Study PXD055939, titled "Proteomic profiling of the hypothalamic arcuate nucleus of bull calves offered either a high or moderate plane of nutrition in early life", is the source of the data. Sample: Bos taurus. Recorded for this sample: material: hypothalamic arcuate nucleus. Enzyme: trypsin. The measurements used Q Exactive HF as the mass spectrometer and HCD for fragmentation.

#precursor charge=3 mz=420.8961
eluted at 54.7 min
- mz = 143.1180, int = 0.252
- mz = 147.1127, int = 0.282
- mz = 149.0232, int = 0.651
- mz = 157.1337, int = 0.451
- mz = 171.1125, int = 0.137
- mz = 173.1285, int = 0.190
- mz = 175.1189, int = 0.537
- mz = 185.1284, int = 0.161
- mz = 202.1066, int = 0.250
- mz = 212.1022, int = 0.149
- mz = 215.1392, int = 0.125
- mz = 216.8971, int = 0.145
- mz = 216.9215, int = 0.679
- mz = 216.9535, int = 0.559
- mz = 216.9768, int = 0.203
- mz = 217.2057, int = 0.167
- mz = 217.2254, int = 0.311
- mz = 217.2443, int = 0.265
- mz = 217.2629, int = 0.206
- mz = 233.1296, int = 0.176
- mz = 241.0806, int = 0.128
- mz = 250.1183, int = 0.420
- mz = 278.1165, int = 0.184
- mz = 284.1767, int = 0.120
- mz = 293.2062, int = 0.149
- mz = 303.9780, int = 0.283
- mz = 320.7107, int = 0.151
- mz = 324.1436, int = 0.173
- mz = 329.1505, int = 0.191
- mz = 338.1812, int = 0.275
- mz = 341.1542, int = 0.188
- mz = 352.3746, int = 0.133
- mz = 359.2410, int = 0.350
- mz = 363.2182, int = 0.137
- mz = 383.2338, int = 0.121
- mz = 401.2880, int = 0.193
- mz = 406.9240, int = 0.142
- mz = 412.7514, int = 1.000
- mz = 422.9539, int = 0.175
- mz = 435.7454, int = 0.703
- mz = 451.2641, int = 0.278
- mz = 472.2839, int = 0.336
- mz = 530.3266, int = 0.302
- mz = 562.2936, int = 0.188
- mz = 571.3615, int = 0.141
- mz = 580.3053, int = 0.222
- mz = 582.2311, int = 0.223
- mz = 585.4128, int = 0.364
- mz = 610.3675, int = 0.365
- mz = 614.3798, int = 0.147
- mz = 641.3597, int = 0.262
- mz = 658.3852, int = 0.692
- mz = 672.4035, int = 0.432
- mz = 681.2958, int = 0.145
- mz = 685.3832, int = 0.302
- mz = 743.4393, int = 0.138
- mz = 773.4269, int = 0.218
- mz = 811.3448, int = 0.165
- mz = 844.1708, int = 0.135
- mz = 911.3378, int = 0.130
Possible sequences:
1) NYIPYGGLVHK [fairly high, 90%]
Mods: none
Theoretical neutral mass: 1259.6663 Da
Explained intensity: 15%
Backbone bonds with an ion: 7 of 10
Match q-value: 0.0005
Source protein: Interferon induced protein 44 (IFI44, A0A3Q1M1V5)
Organism: Bos taurus
Identified fragments: y1 (147.1127), a2 (250.1183), b2 (278.1165), y2 (284.1767), y3 (383.2338), y8^2 (435.7454), y6 (610.3675), y7 (773.4269)